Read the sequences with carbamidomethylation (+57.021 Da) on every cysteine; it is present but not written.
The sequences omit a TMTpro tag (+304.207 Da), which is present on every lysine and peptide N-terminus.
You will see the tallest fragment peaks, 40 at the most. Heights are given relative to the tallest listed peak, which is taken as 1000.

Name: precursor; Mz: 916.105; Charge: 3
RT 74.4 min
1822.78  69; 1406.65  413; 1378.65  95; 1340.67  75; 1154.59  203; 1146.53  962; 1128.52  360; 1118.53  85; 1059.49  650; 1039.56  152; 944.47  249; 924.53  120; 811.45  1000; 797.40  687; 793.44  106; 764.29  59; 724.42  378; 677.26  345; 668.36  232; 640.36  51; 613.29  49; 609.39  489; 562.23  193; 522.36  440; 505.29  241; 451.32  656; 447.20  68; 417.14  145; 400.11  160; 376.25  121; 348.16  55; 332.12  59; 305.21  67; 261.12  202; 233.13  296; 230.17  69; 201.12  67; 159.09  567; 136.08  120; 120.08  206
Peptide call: AEYEFDSPYWDDISDSAK
Match probability: 0.99
Not ruled out: none
PTMs: only the fixed ones; Chemical formula: C112[13C]14H178N22[15N]4O42; Monoisotopic mass: 2745.2943 Da; Backbone bonds with an ion: 16 of 17; Order not shown by the fragments: P8-Y9
Annotation:
120.08 F immonium
136.08 Y immonium
159.09 W immonium
201.12 int(IS)
233.13 int(PY-CO)
261.12 int(PY)
305.21 tag ion
348.16 int(SPY)
376.25 b1
417.14 int(WDD)
447.20 int(PYW)
451.32 y1
505.29 b2
522.36 y2
562.23 int(PYWD)
609.39 y3
640.36 a3
668.36 b3
677.26 int(PYWDD)
724.42 y4
793.44 y5-H2O
797.40 b4
811.45 y5
924.53 y6
944.47 b5
1039.56 y7
1059.49 b6
1118.53 a7
1128.52 b7-H2O
1146.53 b7
1154.59 y8
1340.67 y9
1378.65 a9
1406.65 b9
1822.78 b12

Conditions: Sampled organism(s): Mus musculus. Recorded for this sample: extract: streptavidin-enriched biotinylated proteins; fraction: fraction 5. Proteolytic enzyme: trypsin. Fragmentation | HCD.